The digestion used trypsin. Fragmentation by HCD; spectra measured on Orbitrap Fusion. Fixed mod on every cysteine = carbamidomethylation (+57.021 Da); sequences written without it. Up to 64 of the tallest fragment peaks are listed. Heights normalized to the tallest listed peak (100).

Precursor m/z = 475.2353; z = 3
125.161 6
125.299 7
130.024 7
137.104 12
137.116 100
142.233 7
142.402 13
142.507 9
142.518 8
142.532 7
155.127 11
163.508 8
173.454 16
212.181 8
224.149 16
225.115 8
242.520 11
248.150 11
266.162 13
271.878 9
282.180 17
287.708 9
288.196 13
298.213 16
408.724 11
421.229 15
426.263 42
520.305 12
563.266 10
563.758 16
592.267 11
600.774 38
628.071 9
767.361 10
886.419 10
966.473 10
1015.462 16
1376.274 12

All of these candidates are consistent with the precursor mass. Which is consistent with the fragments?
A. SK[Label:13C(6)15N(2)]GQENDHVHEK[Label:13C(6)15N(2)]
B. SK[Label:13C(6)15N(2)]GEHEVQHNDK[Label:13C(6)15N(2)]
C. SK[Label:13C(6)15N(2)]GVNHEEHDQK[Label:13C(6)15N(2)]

The answer is A, SK[Label:13C(6)15N(2)]GQENDHVHEK[Label:13C(6)15N(2)].

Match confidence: firm, 99%
Explained peaks: 137.116 (y1-H2O); 155.127 (y1); 224.149 (b2); 266.162 (y2-H2O); 421.229 (y3); 520.305 (y4); 563.266 (y9-H2O++); 563.758 (y9-NH3++); 592.267 (y10-NH3++); 600.774 (y10++); 886.419 (y7); 1015.462 (y8)